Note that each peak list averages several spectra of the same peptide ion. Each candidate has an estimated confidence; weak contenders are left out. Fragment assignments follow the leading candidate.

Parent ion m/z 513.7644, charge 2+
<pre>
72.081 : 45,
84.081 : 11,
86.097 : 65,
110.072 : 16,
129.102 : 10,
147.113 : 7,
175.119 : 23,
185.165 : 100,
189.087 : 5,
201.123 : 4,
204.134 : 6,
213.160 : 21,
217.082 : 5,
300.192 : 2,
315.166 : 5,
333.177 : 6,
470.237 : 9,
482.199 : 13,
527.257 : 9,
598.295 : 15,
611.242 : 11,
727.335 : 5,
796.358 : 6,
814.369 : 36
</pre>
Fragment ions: 72.081 -> imm(V), 84.081 -> imm(K-NH3), 86.097 -> imm(L/I), 110.072 -> imm(H), 129.102 -> y1-H2O, 147.113 -> y1, 185.165 -> a2, 189.087 -> internal SE-CO, 201.123 -> internal IS, 204.134 -> y2, 213.160 -> b2, 217.082 -> internal SE, 300.192 -> b3, 315.166 -> y3-H2O, 333.177 -> y3, 470.237 -> y4, 527.257 -> y5, 598.295 -> y6, 727.335 -> y7, 796.358 -> y8-H2O, 814.369 -> y8
What it could be:
  VISEAGHEGK, probability 99%
PTMs: none
Formula: C43H71N13O16
Cleavages seen: 8 of 9
From protein: Quinone oxidoreductase 2 (qorB, P39315)
Protein's organism: Escherichia coli

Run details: The sample material stems from Escherichia coli. MS2 fragmentation method: HCD.